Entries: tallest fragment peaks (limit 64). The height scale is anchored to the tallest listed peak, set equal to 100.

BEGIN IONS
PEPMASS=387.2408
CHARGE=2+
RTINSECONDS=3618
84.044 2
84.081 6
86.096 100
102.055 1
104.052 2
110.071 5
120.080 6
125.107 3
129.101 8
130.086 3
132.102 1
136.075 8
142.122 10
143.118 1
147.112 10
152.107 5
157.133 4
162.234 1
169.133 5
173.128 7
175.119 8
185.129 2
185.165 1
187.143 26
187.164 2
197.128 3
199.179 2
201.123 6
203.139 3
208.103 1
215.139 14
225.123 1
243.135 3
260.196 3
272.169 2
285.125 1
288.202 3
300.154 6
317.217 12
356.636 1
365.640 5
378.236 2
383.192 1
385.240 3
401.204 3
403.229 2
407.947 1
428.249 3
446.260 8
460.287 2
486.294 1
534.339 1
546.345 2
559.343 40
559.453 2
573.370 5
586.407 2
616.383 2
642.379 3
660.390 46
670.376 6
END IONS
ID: LTLEGIK, 65%; else LTLEGLK, 25%; else ITLEVAK, 5%
Precursor neutral mass: 772.467 Da
Fragment matches, assuming the first: y1 (147.112), y2 (260.196), y3 (317.217), y4 (446.260), y5 (559.343), y6 (660.390), b2 (215.139), y1-H2O (129.101), y1-NH3 (130.086), y4-H2O (428.249), y6-H2O (642.379), b2-H2O (197.128), a2 (187.143), precursor-H2O++ (378.236), int LE-H2O (225.123), int LE (243.135), int LEG (300.154), int TLEG (401.204), E-H2O immonium (84.044), K-NH3 immonium (84.081), L/I immonium (86.096), E immonium (102.055)

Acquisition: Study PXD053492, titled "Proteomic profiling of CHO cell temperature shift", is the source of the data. Species sampled: Cricetulus griseus. Recorded for this sample: strain: CHO-K1 (monoclonal antibody producing); material: cells; medium: SFM-II; treatment: temperature shift to 31 °C. The proteins were cleaved with trypsin. Mass spectrometer: Orbitrap Eclipse. Fragmentation method: HCD.